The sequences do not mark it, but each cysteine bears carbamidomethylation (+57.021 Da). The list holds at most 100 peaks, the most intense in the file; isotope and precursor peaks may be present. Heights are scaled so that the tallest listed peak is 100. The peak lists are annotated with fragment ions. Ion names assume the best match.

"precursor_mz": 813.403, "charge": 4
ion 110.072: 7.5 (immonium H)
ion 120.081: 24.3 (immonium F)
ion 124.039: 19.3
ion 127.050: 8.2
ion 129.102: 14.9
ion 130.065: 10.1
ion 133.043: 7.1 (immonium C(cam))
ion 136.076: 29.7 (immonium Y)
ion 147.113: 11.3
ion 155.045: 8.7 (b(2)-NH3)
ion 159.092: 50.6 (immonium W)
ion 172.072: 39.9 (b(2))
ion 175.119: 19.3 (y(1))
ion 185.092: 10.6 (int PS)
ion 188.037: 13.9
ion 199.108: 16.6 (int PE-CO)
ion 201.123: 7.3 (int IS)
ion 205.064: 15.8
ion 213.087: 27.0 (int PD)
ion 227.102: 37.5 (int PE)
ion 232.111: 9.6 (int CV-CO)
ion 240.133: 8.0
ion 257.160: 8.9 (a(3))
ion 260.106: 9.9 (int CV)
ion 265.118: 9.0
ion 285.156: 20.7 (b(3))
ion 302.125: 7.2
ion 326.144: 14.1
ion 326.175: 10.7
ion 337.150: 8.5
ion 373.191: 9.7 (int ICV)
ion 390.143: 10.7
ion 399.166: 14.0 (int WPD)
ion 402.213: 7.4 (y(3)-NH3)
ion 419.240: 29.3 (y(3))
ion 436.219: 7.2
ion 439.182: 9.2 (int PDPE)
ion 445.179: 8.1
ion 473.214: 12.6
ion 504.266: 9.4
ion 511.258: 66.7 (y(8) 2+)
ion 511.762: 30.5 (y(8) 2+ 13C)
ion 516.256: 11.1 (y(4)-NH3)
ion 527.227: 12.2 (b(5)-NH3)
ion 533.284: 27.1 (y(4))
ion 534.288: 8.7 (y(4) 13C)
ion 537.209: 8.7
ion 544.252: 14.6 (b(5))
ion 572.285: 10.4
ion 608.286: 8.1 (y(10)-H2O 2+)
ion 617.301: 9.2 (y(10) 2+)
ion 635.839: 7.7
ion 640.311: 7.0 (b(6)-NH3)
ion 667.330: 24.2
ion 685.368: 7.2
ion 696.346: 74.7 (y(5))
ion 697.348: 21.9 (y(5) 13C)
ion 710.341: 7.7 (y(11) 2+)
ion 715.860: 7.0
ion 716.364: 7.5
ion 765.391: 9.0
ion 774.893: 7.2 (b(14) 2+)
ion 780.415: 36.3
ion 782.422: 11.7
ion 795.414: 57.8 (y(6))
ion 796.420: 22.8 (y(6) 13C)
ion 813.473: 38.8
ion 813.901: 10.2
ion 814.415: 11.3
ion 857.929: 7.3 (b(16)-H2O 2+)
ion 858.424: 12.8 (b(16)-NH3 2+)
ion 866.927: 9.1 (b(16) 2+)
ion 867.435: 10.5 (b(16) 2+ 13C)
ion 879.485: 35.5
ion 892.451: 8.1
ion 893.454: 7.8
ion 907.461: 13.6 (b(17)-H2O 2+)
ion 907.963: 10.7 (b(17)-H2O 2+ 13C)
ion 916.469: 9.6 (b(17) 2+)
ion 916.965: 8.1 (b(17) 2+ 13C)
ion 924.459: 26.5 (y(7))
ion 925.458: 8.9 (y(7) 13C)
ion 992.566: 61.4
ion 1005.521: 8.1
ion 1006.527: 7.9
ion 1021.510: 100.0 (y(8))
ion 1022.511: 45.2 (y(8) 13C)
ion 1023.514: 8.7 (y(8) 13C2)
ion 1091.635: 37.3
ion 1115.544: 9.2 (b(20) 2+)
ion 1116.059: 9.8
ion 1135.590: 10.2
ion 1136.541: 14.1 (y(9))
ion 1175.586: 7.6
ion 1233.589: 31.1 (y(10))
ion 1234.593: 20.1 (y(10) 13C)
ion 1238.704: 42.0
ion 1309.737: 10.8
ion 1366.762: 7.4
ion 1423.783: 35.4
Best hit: GNICVISIFGVHHNPSVWPDPEVYNPFR
Match confidence: 0.99
Share of listed intensity explained: 63%
Protein match: Cytochrome P450 CYP4F13 (Cyp4f13, Q99N19)
Location: 416-443
Organism: Mus musculus
Residues whose order the peaks leave open: G1-N2, C4-V5, I6-N14, P15-S16, P26-F27

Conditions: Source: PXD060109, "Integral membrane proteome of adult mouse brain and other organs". Origin (species): Mus musculus. Sample details: genotype: wild type; material: intestine; extract: integral membrane fraction (carbonate-extracted); time: adult. The enzyme used for digestion was trypsin.